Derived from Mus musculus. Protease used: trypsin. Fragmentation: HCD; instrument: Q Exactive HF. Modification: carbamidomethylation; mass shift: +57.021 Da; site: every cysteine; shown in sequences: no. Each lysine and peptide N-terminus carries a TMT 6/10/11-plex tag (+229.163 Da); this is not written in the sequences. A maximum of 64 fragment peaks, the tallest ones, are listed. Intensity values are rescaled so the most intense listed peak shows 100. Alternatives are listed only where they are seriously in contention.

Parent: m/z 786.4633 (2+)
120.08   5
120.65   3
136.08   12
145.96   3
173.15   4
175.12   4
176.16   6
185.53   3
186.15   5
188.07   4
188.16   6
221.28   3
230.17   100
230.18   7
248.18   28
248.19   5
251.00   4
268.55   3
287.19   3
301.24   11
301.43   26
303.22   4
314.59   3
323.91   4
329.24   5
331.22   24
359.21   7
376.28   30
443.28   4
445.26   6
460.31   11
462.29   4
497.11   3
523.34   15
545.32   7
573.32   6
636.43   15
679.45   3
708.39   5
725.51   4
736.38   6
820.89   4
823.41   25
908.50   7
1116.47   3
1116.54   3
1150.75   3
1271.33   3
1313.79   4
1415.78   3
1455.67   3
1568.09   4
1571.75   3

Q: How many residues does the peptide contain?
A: The peptide is 9 residues long.

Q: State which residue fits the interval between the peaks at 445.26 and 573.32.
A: The spacing comes out at 128.06. That corresponds to glutamine (Q), residue mass 128.06.

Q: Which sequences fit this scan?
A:
* TNQYSILFK, probability 99%

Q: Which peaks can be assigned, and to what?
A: 376.28 is y1 | 523.34 is y2 | 636.43 is y3 | 331.22 is b1 | 445.26 is b2 | 573.32 is b3 | 736.38 is b4 | 823.41 is b5 | 303.22 is a1 | 545.32 is a3 | 708.39 is a4 | 120.08 is imm F | 136.08 is imm Y | 230.17 is tag ion